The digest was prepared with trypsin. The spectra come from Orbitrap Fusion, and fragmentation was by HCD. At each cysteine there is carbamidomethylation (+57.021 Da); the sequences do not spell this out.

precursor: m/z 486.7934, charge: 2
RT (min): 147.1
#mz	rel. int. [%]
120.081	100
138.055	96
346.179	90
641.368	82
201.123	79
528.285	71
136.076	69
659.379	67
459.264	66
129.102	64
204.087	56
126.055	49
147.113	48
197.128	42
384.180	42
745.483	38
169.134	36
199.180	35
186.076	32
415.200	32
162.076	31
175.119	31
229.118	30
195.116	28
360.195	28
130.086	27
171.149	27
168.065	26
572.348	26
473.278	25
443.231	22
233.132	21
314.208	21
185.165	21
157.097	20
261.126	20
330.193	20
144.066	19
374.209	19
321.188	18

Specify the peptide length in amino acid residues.
It has 9 residues.

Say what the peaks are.
a2	171.149
y3	314.208
b3	346.179
internal VM(ox)L	360.195
internal M(ox)LL	374.209
b4	459.264
internal VM(ox)LL	473.278
b5	572.348
b6-H2O	641.368
b6	659.379

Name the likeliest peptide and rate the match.
VVM(ox)LLSPVV
P(correct): 99%

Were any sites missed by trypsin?
No site was missed.

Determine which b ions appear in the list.
b3, b4, b5 and b6.

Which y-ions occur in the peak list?
y3.